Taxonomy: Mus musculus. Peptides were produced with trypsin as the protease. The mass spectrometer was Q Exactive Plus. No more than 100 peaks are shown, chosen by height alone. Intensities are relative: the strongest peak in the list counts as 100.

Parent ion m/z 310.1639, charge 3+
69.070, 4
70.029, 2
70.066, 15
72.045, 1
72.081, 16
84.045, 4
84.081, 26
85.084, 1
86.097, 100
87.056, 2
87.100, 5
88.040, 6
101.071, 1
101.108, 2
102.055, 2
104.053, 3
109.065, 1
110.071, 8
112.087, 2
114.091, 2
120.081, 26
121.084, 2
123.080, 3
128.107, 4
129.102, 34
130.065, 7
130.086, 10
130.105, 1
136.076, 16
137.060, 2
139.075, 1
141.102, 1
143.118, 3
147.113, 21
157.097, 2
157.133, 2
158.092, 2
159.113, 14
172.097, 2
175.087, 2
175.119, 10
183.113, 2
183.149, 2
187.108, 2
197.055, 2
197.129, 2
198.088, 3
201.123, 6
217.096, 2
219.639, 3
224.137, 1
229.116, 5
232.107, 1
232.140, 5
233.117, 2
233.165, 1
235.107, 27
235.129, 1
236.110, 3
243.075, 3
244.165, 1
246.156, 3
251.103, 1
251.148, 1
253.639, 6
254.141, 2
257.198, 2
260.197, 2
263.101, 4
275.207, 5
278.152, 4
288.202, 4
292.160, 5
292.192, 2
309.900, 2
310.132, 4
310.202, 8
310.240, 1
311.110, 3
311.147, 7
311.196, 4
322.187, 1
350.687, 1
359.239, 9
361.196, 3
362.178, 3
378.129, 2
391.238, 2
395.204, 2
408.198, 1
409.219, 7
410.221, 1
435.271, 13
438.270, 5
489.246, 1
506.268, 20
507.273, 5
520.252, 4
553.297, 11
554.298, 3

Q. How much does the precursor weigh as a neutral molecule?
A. 927.470 Da, calculated as (m/z − 1.00728) × 3.

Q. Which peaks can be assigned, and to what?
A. 147.11 is y1, 275.21 is y2, 438.27 is y3, 219.64 is y3++, 553.30 is y4, 350.69 is y5++, 408.20 is y6++, 229.12 is b2, 129.10 is y1-H2O, 130.09 is y1-NH3, 257.20 is y2-H2O, 201.12 is a2, 378.13 is int DFD, 84.08 is immonium K-NH3, 86.10 is immonium L/I, 88.04 is immonium D, 101.11 is immonium K, 120.08 is immonium F, 136.08 is immonium Y, 85.08 is immonium K-NH3 M+1, 87.10 is immonium L/I M+1, 121.08 is immonium F M+1, 130.11 is y1-H2O M+1, 554.30 is y4 M+1

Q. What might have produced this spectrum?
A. LDFDYKK - very high

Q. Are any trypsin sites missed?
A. Yes: after K6 (1 in all).

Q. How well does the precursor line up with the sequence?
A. The deviation from the calculated m/z of 310.1640 is -0.3 ppm.